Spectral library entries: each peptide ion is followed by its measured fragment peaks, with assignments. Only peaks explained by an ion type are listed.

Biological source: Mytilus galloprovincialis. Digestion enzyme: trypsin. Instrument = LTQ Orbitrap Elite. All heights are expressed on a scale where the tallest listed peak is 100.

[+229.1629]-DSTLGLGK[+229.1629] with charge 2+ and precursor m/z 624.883
> [230.17, 100] = whole tag
> [703.38, 57] = b5+
> [533.28, 56] = b3+
> [603.40, 50] = y4+
> [433.30, 42] = y2+
> [345.20, 36] = b1+
> [646.36, 30] = b4+
> [505.28, 27] = a3+
> [432.23, 26] = b2+
> [904.57, 26] = y7+
> [816.47, 22] = b6+
> [618.37, 21] = a4+
> [376.28, 19] = y1+
> [788.47, 17] = a6+
> [546.38, 16] = y3+
> [404.23, 16] = a2+
> [716.49, 16] = y5+
> [1248.76, 14] = precursor+
> [817.54, 11] = y6+
> [515.26, 8] = b3-H2O+
> [873.48, 8] = b7+
Estimated confidence: 99%

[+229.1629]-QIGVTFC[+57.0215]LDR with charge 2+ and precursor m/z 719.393
> [230.17, 100] = whole tag
> [175.12, 85] = y1+
> [358.23, 59] = b1+
> [528.33, 41] = b3+
> [330.23, 41] = a1+
> [120.08, 37] = immonium F
> [133.04, 33] = immonium C(cam)
> [728.45, 31] = b5+
> [627.40, 28] = b4+
> [967.47, 26] = y8+
> [710.44, 14] = b5-H2O+
> [273.12, 13] = y2-NH3+
> [258.15, 13] = int(GVT)
> [599.41, 11] = a4+
> [158.09, 11] = y1-NH3+
> [471.31, 10] = b2+
> [1080.55, 10] = y9+
> [710.33, 9] = y5+
> [546.24, 8] = y4-NH3+
> [910.45, 7] = y7+
> [563.26, 7] = y4+
> [403.23, 7] = y3+
> [112.09, 6] = immonium R-NH3
Estimated confidence: 99%

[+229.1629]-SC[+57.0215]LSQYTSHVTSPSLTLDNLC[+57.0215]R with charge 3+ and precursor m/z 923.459
> [110.07, 100] = immonium H
> [805.41, 65] = b5+
> [1376.68, 52] = y12+
> [1188.60, 39] = y10+
> [1156.55, 38] = b8+
> [562.28, 35] = y4+
> [136.08, 31] = immonium Y
> [677.35, 30] = b4+
> [968.47, 28] = b6+
> [1069.52, 28] = b7+
> [1138.54, 26] = b8-H2O+
> [590.32, 24] = b3+
> [1275.63, 23] = y11+
> [777.41, 15] = a5+
> [477.23, 15] = b2+
> [1475.75, 13] = y13+
> [230.17, 12] = whole tag
> [197.10, 12] = int(SH-CO)
> [209.14, 10] = int(HV-CO)
> [562.32, 9] = a3+
> [659.34, 9] = b4-H2O+
> [175.12, 9] = y1+
> [225.10, 9] = int(SH)
> [1128.55, 9] = a8+
> [787.40, 6] = b5-H2O+
> [318.12, 6] = y2-NH3+
> [891.43, 6] = y7+
> [1041.52, 6] = a7+
> [1171.58, 6] = y10-NH3+
> [1091.55, 5] = y9+
> [1051.50, 5] = b7-H2O+
> [237.13, 5] = int(HV)
> [940.47, 5] = a6+
> [545.25, 4] = y4-NH3+
> [649.35, 4] = a4+
> [101.07, 4] = immonium Q
> [1358.67, 4] = y12-H2O+
> [185.09, 4] = int(SP)
> [133.04, 4] = immonium C(cam)
> [216.10, 4] = int(SQ)
> [399.22, 4] = int(PSLT)
> [448.23, 4] = y3+
> [343.16, 4] = int(LDN)
> [1170.59, 3] = y10-H2O+
> [335.15, 3] = y2+
> [627.34, 3] = int(PSLTLD)
Estimated confidence: 99%

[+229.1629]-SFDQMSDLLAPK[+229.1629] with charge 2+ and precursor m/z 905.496
> [1040.46, 100] = b7+
> [473.33, 71] = y2+
> [230.17, 67] = whole tag
> [579.30, 63] = b3+
> [1153.54, 44] = b8+
> [707.36, 29] = b4+
> [317.20, 24] = b1+
> [376.28, 21] = y1+
> [544.37, 19] = y3+
> [1266.62, 18] = b9+
> [838.40, 10] = b5+
> [679.36, 9] = a4+
> [120.08, 9] = immonium F
> [925.42, 8] = b6+
> [436.28, 7] = a2+
> [1238.62, 6] = a9+
> [334.11, 6] = int(MSD)
> [289.21, 4] = a1+
> [104.05, 4] = immonium M
Estimated confidence: 99%